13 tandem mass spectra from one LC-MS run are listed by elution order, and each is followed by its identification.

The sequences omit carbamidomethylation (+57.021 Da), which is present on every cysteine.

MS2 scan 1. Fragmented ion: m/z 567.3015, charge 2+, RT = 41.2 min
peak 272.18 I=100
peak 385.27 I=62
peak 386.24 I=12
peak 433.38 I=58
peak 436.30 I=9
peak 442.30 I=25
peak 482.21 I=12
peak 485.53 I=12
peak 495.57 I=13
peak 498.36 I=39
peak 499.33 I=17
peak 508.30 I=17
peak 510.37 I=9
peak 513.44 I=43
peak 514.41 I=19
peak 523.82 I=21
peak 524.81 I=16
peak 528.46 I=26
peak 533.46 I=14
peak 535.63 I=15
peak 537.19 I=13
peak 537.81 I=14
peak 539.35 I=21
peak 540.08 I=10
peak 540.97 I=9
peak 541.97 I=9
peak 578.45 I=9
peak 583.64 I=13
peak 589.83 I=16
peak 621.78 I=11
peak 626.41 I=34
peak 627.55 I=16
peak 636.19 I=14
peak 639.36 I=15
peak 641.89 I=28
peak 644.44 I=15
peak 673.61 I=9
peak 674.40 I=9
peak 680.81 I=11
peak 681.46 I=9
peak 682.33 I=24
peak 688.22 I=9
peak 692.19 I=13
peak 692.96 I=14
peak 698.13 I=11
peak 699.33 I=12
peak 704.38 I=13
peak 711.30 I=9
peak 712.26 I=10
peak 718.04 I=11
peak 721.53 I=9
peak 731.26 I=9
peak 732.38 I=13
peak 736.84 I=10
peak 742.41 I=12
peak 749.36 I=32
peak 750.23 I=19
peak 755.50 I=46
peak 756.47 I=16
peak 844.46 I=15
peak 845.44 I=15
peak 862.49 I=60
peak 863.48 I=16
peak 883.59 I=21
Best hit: YSQEQLLPR - 99%
Share of listed intensity explained: 46%; Cleavages seen: 6 of 8; Measured neutral mass: 1132.588 Da
Marked peaks:
- 272.18: y2+
- 385.27: y3+
- 386.24: y3+ 13C
- 442.30: y7++
- 498.36: y4+
- 499.33: y4+ 13C
- 508.30: b4+
- 626.41: y5+
- 627.55: y5+ 13C
- 636.19: b5+
- 732.38: b6-NH3+
- 749.36: b6+
- 750.23: b6+ 13C
- 755.50: y6+
- 756.47: y6+ 13C
- 844.46: b7-H2O+
- 862.49: b7+
- 863.48: b7+ 13C
- 883.59: y7+

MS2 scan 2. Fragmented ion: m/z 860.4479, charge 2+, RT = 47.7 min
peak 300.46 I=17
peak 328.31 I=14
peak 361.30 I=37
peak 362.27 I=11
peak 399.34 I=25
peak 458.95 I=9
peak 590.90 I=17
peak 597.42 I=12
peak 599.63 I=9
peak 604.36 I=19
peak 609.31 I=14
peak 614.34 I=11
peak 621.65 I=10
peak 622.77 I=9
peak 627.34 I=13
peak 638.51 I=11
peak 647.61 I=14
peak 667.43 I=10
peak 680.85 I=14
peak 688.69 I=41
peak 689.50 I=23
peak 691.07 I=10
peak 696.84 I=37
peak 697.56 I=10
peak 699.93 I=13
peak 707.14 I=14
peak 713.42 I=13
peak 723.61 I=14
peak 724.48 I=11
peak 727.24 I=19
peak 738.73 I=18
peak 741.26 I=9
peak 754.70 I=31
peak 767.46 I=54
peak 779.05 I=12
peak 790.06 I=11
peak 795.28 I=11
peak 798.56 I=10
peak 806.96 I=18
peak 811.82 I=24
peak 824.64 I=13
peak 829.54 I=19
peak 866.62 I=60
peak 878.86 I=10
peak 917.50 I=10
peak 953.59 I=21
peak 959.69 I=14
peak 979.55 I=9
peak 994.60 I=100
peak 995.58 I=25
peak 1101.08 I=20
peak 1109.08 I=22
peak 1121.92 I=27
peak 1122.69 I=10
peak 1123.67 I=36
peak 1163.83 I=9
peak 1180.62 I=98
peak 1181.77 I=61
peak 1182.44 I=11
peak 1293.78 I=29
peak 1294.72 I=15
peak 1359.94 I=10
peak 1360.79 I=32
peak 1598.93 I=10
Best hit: IVDVIGEKVYQDGER - 99%
Share of listed intensity explained: 54%; Cleavages seen: 10 of 14; Measured neutral mass: 1718.881 Da
Marked peaks:
- 328.31: b3+
- 361.30: y3+
- 362.27: y3+ 13C
- 399.34: a4+
- 590.90: y10++
- 597.42: b6+
- 604.36: y5+
- 647.61: y11++
- 696.84: y12++
- 754.70: y13++
- 767.46: y6+
- 866.62: y7+
- 953.59: b9+
- 994.60: y8+
- 995.58: y8+ 13C
- 1123.67: y9+
- 1180.62: y10+
- 1181.77: y10+ 13C
- 1293.78: y11+
- 1294.72: y11+ 13C
- 1359.94: b12+

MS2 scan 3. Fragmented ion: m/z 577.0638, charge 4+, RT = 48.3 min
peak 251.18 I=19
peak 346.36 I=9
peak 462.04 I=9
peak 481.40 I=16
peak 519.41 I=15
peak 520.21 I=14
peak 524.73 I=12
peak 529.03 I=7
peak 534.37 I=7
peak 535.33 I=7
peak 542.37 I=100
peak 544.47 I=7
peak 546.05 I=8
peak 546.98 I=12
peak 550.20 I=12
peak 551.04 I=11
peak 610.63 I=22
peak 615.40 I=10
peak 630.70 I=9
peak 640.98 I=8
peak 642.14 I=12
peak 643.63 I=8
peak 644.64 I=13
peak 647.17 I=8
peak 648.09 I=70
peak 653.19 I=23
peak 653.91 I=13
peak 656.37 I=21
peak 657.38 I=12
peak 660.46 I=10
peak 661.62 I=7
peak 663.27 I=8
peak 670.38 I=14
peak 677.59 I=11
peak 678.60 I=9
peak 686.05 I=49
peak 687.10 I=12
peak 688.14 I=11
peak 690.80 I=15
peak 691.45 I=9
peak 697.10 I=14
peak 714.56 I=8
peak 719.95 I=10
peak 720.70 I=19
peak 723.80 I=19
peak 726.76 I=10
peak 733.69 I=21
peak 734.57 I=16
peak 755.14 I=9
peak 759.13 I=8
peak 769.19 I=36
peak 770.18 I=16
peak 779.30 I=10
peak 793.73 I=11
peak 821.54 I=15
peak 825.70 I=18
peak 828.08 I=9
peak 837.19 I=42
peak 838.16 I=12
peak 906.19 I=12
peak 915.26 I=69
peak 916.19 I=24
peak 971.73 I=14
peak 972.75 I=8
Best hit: HLLIGVSSDRGLCGAIHTSIAK - 99%
Share of listed intensity explained: 38%; Cleavages seen: 10 of 21; Measured neutral mass: 2304.226 Da
Marked peaks:
- 251.18: b2+
- 462.04: b9++ or y13+++
- 519.41: y5+
- 534.37: b5+
- 615.40: b6-H2O+
- 648.09: y19+++
- 656.37: y6+
- 686.05: y20+++
- 733.69: b14++
- 769.19: b15++
- 793.73: y15++
- 825.70: b16++
- 837.19: y16++
- 915.26: y18++
- 971.73: y19++

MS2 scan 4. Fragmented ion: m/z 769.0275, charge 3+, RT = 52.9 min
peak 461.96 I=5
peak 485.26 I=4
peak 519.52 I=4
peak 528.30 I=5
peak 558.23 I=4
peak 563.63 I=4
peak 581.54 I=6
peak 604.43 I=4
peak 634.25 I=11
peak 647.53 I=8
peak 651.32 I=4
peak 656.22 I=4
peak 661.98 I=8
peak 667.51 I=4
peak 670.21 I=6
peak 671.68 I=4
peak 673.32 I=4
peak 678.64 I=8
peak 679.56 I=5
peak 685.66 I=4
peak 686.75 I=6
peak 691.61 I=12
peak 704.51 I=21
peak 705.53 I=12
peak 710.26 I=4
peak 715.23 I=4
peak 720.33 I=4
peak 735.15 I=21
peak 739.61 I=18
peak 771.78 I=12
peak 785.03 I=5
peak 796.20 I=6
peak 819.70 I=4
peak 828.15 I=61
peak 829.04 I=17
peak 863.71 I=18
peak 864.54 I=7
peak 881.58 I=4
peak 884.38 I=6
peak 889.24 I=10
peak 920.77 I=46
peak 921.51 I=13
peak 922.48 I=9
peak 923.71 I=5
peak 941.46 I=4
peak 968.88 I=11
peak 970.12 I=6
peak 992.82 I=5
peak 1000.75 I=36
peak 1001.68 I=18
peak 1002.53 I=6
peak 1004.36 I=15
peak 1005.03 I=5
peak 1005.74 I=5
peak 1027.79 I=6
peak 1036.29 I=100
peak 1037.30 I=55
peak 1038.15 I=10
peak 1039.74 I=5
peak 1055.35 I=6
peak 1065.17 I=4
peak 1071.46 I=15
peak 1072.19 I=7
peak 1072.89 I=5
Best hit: YAACNAIGQM(ox)ATDFAPGFQKK - 99%
Share of listed intensity explained: 42%; Cleavages seen: 7 of 20; Measured neutral mass: 2304.061 Da
Marked peaks:
- 634.25: b6-NH3+
- 651.32: b6+
- 704.51: y6+
- 705.53: y6+ 13C
- 771.78: y14++
- 828.15: y15++
- 863.71: y16++
- 920.77: y17++
- 1000.75: y18++
- 1036.29: y19++

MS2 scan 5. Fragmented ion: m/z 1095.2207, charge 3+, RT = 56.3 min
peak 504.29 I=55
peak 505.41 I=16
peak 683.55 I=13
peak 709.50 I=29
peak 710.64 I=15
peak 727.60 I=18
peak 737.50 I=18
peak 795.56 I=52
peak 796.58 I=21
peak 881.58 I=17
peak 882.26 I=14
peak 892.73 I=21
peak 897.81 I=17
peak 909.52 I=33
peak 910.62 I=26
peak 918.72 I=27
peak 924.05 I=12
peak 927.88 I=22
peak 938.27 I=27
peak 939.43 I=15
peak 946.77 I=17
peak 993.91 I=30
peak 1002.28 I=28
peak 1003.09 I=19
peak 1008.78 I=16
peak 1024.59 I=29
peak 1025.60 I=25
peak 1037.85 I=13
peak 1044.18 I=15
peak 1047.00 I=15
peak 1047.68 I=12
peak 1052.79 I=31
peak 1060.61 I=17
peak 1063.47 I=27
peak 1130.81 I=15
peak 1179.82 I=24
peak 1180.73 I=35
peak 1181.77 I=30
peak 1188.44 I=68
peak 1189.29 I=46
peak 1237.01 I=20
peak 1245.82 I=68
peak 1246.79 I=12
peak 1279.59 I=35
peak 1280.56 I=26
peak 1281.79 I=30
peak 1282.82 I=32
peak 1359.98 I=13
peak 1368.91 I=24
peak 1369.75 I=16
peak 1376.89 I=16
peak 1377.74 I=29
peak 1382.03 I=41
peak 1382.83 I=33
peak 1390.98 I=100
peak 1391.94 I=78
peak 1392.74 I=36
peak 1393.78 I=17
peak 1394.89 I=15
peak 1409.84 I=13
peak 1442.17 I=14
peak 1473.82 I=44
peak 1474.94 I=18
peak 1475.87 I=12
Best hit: LRDKLTPNGYSLDQCIQTGVDNPGHPFIK - 90%
Share of listed intensity explained: 51%; Cleavages seen: 12 of 28; Measured neutral mass: 3282.640 Da
Marked peaks:
- 504.29: y4+
- 505.41: y4+ 13C
- 709.50: b6-H2O+ or y19+++
- 727.60: b6+
- 737.50: b13++
- 795.56: y7+
- 796.58: y7+ 13C
- 881.58: b15++
- 909.52: y8+
- 938.27: b16++
- 1002.28: b17++
- 1024.59: y9+
- 1052.79: b18++
- 1063.47: y19++
- 1130.81: b20++
- 1180.73: y11+
- 1181.77: y11+ 13C
- 1188.44: b21++
- 1245.82: b11+
- 1246.79: b11+ 13C
- 1279.59: y23++
- 1281.79: y12+
- 1390.98: b25++
- 1409.84: y13+
- 1473.82: b13+
- 1474.94: b13+ 13C

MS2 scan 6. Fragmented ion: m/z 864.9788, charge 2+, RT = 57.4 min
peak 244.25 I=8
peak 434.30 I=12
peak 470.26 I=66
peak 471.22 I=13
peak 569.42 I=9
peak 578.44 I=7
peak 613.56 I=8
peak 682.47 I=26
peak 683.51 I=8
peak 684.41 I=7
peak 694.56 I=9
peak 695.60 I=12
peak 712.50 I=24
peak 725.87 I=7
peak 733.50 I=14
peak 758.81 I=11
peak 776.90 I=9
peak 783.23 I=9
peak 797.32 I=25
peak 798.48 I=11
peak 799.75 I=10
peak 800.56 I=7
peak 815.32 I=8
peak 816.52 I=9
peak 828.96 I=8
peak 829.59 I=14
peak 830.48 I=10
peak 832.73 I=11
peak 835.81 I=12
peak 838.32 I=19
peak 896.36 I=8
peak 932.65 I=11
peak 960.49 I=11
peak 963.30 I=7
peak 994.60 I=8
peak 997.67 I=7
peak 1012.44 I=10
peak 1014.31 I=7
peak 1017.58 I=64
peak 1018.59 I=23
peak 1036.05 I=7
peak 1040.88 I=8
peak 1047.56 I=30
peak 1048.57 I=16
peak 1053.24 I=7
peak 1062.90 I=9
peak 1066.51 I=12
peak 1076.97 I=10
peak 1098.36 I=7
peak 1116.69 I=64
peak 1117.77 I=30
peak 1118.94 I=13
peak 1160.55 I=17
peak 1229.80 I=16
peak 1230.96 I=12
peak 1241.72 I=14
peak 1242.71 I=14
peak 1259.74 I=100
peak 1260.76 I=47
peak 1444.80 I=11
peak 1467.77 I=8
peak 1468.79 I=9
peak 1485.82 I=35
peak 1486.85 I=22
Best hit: KGVNTLVGYDLVPEPK - 99%
Share of listed intensity explained: 66%; Cleavages seen: 10 of 15; Measured neutral mass: 1727.943 Da
Marked peaks:
- 244.25: y2+
- 470.26: y4+
- 471.22: y4+ 13C
- 569.42: y5+
- 613.56: b6+
- 682.47: y6+
- 683.51: y6+ 13C
- 694.56: b7-H2O+
- 712.50: b7+
- 932.65: b9+
- 960.49: y8+
- 1017.58: y9+
- 1018.59: y9+ 13C
- 1047.56: b10+
- 1048.57: b10+ 13C
- 1116.69: y10+
- 1117.77: y10+ 13C
- 1160.55: b11+
- 1229.80: y11+
- 1230.96: y11+ 13C
- 1241.72: b12-H2O+
- 1259.74: b12+
- 1260.76: b12+ 13C
- 1444.80: y13+
- 1467.77: b14-H2O+
- 1468.79: b14-NH3+
- 1485.82: b14+
- 1486.85: b14+ 13C

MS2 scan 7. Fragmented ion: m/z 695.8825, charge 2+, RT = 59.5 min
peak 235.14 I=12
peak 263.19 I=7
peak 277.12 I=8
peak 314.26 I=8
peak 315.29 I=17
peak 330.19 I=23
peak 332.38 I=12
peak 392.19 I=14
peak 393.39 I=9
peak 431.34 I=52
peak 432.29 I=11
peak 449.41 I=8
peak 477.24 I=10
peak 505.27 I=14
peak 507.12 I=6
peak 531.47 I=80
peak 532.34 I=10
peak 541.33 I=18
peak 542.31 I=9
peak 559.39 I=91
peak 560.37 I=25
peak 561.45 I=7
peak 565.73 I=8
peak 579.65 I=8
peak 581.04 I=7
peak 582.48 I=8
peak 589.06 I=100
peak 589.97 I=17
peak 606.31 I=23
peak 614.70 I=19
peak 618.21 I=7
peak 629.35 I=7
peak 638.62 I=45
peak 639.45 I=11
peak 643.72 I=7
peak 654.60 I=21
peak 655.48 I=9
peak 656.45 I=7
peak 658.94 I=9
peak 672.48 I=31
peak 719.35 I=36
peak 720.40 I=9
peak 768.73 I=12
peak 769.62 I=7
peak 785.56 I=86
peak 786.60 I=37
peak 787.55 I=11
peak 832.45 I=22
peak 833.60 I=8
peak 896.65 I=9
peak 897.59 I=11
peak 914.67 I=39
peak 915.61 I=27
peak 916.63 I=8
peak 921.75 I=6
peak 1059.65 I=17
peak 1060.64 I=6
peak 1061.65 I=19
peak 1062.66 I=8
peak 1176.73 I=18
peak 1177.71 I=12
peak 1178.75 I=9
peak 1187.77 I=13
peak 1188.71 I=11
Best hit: DVDFELIKVQGK - 99%
Share of listed intensity explained: 77%; Cleavages seen: 10 of 11; Measured neutral mass: 1389.750 Da
Marked peaks:
- 314.26: y3-H2O+
- 315.29: y3-NH3+
- 330.19: b3+
- 332.38: y3+
- 431.34: y4+
- 432.29: y4+ 13C
- 477.24: b4+
- 531.47: y9++
- 541.33: y5-H2O+
- 542.31: y5-H2O+ 13C
- 559.39: y5+
- 560.37: y5+ 13C
- 589.06: y10++
- 606.31: b5+
- 629.35: y11-H2O++
- 638.62: y11++
- 672.48: y6+
- 719.35: b6+
- 720.40: b6+ 13C
- 785.56: y7+
- 786.60: y7+ 13C
- 832.45: b7+
- 833.60: b7+ 13C
- 896.65: y8-H2O+
- 897.59: y8-NH3+
- 914.67: y8+
- 915.61: y8+ 13C
- 1059.65: b9+
- 1060.64: b9+ 13C
- 1061.65: y9+
- 1062.66: y9+ 13C
- 1176.73: y10+
- 1177.71: y10+ 13C
- 1187.77: b10+
- 1188.71: b10+ 13C

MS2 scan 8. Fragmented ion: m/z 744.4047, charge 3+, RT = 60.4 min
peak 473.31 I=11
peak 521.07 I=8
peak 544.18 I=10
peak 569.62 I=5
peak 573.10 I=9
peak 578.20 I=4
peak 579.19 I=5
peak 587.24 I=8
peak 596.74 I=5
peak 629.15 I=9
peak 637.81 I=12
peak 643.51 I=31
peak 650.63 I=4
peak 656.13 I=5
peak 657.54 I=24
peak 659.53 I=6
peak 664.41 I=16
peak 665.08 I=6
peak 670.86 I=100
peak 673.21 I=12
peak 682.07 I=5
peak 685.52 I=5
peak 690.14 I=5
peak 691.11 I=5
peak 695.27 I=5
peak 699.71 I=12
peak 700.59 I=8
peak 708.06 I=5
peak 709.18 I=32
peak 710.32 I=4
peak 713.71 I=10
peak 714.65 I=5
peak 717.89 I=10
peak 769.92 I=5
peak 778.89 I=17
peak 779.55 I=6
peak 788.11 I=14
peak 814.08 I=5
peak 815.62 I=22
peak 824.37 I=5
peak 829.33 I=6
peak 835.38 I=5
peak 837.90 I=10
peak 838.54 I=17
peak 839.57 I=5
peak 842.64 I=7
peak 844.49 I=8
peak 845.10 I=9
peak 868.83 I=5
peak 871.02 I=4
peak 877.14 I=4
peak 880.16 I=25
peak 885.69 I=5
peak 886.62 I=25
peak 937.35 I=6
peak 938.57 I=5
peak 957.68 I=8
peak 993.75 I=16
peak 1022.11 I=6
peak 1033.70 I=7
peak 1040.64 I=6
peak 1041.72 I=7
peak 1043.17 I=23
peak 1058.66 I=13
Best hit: TSGDTIRTQNVTAASAIANIVK - 99%
Share of listed intensity explained: 40%; Cleavages seen: 10 of 21; Measured neutral mass: 2230.192 Da
Marked peaks:
- 473.31: y4+
- 544.18: y5+
- 637.81: b12++
- 657.54: y6+
- 664.41: b13-H2O++
- 709.18: b14++
- 778.89: b16-H2O++
- 788.11: b16++
- 815.62: y8+
- 844.49: b17++
- 880.16: b18++
- 885.69: y17++
- 886.62: y9+
- 957.68: y10+
- 993.75: b20++ or y19++
- 1022.11: y20++
- 1043.17: b21++
- 1058.66: y11+

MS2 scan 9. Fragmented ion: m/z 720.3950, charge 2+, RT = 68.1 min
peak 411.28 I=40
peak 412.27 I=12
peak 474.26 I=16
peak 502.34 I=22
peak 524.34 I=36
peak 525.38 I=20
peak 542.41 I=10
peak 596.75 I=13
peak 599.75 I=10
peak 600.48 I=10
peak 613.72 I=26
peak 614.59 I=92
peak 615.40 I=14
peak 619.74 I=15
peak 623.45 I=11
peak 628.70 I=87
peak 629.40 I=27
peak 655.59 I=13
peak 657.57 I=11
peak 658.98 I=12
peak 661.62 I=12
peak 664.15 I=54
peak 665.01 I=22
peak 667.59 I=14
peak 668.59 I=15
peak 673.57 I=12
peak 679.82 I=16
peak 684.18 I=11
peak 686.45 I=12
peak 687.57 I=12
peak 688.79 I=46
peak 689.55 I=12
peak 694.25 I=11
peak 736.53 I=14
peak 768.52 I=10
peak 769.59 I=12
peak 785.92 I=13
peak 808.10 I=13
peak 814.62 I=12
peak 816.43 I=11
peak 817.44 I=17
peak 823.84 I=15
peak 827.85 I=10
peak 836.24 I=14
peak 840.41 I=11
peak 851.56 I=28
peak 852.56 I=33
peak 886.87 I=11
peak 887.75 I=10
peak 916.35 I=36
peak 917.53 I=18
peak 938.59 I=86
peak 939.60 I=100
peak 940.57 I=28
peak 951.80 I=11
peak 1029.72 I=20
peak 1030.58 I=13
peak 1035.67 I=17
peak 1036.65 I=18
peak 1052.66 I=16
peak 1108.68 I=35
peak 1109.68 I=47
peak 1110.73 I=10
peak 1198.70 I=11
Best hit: IAM(ox)GLSDLVIYTK - 99%
Share of listed intensity explained: 35%; Cleavages seen: 9 of 12; Measured neutral mass: 1438.775 Da
Marked peaks:
- 411.28: y3+
- 412.27: y3+ 13C
- 474.26: a5+
- 502.34: b5+
- 524.34: y4+
- 623.45: y5+
- 628.70: y11++
- 664.15: y12++
- 686.45: b7-H2O+
- 736.53: y6+
- 817.44: b8+
- 851.56: y7+
- 938.59: y8+
- 1029.72: b10+
- 1030.58: b10+ 13C
- 1108.68: y10+

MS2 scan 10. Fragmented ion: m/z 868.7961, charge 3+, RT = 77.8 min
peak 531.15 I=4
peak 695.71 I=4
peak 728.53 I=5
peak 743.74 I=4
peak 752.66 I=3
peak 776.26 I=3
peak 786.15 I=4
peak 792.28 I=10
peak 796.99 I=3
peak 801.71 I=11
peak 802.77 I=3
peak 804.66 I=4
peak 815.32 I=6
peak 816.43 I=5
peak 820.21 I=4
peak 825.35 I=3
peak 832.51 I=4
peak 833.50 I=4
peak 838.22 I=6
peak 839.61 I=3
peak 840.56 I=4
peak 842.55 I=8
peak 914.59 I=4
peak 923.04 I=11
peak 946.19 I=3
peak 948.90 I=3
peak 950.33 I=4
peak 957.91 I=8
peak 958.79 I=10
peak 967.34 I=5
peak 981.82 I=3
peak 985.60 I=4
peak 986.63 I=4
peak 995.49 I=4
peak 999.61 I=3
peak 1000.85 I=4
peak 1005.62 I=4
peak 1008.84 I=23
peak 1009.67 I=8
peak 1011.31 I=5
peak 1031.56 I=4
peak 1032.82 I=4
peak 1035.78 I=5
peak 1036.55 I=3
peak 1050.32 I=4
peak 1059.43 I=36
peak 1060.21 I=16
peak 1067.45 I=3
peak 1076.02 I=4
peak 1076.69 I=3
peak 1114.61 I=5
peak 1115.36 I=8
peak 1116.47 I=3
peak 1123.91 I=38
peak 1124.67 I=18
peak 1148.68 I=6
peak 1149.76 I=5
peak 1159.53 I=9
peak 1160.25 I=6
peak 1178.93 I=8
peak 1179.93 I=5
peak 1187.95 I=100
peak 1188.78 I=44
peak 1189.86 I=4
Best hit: TEGAETTALEVILKYEPIDEVRK - 99%
Share of listed intensity explained: 43%; Cleavages seen: 7 of 22; Measured neutral mass: 2603.366 Da
Marked peaks:
- 801.71: y13++ or b15-H2O++
- 985.60: y8+
- 1008.84: y17++
- 1059.43: y18++
- 1123.91: y19++
- 1148.68: y9+
- 1149.76: y9+ 13C
- 1159.53: y20++
- 1178.93: y21-H2O++
- 1187.95: y21++

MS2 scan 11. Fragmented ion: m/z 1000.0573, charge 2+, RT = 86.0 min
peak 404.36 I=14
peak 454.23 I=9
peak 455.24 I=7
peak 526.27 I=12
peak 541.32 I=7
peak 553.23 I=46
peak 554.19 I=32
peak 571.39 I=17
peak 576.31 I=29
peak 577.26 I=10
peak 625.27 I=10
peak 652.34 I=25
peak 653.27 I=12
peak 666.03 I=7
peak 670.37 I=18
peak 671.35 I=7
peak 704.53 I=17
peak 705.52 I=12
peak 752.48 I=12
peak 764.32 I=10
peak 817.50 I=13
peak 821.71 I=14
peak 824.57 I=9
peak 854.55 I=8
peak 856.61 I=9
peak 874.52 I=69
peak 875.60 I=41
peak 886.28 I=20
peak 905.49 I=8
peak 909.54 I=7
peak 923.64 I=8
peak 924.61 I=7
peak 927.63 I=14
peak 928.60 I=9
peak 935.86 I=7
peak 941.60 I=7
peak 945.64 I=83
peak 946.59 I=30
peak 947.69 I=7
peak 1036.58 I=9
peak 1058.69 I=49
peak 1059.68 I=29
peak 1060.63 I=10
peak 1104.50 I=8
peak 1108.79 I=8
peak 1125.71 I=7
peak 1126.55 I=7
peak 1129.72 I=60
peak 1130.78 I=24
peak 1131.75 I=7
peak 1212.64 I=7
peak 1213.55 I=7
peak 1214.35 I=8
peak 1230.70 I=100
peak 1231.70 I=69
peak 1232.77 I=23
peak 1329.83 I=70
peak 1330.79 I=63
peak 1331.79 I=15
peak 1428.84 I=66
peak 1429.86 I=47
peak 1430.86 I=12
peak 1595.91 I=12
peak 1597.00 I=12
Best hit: EVENVVVTALAGLKGDLSGK - 99%
Share of listed intensity explained: 80%; Cleavages seen: 14 of 19; Measured neutral mass: 1998.100 Da
Marked peaks:
- 404.36: y4+
- 454.23: b4-H2O+
- 553.23: b5-H2O+
- 571.39: b5+
- 576.31: y6+
- 577.26: y6+ 13C
- 652.34: b6-H2O+
- 670.37: b6+
- 671.35: b6+ 13C
- 704.53: y7+
- 752.48: b7-NH3+
- 817.50: y8+
- 821.71: y17++
- 856.61: y9-H2O+
- 874.52: y9+
- 875.60: y9+ 13C
- 886.28: y18++
- 923.64: b9-H2O+
- 935.86: y19++
- 941.60: b9+
- 945.64: y10+
- 946.59: y10+ 13C
- 1036.58: b10-H2O+
- 1058.69: y11+
- 1059.68: y11+ 13C
- 1125.71: b11+
- 1129.72: y12+
- 1130.78: y12+ 13C
- 1212.64: y13-H2O+
- 1213.55: y13-H2O+ 13C
- 1230.70: y13+
- 1231.70: y13+ 13C
- 1329.83: y14+
- 1330.79: y14+ 13C
- 1428.84: y15+
- 1429.86: y15+ 13C
- 1595.91: b16+
- 1597.00: b16+ 13C

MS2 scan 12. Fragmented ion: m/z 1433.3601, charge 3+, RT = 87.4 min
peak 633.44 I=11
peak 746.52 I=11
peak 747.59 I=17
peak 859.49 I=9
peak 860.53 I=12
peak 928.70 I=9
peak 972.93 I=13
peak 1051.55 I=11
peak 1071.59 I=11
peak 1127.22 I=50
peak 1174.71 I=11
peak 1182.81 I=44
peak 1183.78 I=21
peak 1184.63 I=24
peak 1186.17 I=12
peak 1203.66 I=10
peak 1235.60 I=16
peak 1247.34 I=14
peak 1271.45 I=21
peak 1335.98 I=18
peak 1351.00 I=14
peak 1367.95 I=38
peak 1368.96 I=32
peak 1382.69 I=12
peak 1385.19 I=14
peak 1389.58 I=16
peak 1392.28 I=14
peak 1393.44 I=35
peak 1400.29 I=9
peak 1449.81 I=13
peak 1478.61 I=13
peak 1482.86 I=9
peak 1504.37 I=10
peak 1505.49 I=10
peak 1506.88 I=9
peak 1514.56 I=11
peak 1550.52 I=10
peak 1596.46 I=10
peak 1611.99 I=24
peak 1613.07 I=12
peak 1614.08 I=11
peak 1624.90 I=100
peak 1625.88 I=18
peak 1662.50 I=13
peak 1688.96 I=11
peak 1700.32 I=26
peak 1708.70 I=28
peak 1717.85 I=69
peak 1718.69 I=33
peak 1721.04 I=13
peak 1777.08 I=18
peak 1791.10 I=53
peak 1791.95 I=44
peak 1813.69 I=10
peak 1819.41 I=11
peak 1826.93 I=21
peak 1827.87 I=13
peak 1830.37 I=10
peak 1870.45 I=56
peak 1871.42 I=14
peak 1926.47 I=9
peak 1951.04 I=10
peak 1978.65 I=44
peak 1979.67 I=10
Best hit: TQLGCSAFGEGYEIDEATVQSEAKDEDGQPLLLLTASNLK - 90%
Share of listed intensity explained: 39%; Cleavages seen: 18 of 39; Measured neutral mass: 4297.058 Da
Marked peaks:
- 633.44: y6+
- 746.52: y7+
- 859.49: y8+
- 1051.55: b10+
- 1071.59: y20++
- 1182.81: y11+
- 1183.78: y11+ 13C
- 1235.60: y23++
- 1247.34: y35+++
- 1271.45: y24++ or b12+
- 1335.98: y25++
- 1367.95: y13+
- 1368.96: y13+ 13C
- 1382.69: b13-H2O+
- 1393.44: y26++
- 1449.81: y27++
- 1482.86: y14+
- 1505.49: y28-H2O++
- 1514.56: y28++
- 1611.99: y15+
- 1613.07: y15+ 13C
- 1688.96: y31++
- 1777.08: b33++
- 1791.10: y33++
- 1978.65: y37++

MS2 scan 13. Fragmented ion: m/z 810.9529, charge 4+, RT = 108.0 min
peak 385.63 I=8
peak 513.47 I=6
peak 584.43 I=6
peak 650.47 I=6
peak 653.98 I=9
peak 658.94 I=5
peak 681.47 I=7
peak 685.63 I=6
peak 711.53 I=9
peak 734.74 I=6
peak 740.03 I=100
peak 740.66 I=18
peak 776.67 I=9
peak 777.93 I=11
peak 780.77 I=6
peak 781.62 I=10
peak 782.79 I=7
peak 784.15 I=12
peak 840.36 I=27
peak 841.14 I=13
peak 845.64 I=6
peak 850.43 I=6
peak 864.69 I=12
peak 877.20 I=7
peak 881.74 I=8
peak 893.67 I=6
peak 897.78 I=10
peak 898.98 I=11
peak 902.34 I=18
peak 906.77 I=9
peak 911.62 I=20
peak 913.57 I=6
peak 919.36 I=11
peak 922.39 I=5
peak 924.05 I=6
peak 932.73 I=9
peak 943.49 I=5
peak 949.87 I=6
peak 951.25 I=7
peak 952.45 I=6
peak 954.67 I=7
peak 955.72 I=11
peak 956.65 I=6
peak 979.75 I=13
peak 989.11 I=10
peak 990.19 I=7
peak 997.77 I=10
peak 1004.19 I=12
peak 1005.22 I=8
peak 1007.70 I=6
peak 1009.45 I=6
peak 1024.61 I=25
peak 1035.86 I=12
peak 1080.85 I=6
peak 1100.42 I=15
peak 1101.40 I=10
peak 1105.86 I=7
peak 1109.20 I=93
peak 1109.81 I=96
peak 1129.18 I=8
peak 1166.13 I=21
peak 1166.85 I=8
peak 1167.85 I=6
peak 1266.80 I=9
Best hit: NHFGGVVSLIPIVLDGVKEWLSHTEKLPR - 90%
Share of listed intensity explained: 38%; Cleavages seen: 7 of 28; Measured neutral mass: 3239.782 Da
Marked peaks:
- 711.53: b7+
- 740.03: y19+++
- 781.62: b15++
- 840.36: y14++
- 911.62: b9+
- 954.67: y16++
- 1004.19: y17++
- 1024.61: b10+
- 1109.20: y19++
- 1166.13: y20++
- 1266.80: y10+

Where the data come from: This sample is of Gallus gallus origin. Sperm proteins separated by SDS-PAGE, gel slices reduced, alkylated, trypsin digested; nanoLC (C18, 90 min gradient) on LTQ Orbitrap Velos, positive DDA, CID, triplicate injections. Recorded for this sample: material: spermatozoa. Digestion protease: trypsin. For these measurements the instrument was LTQ Orbitrap Velos. Fragment masses are of low resolution, good to about 0.5 m/z.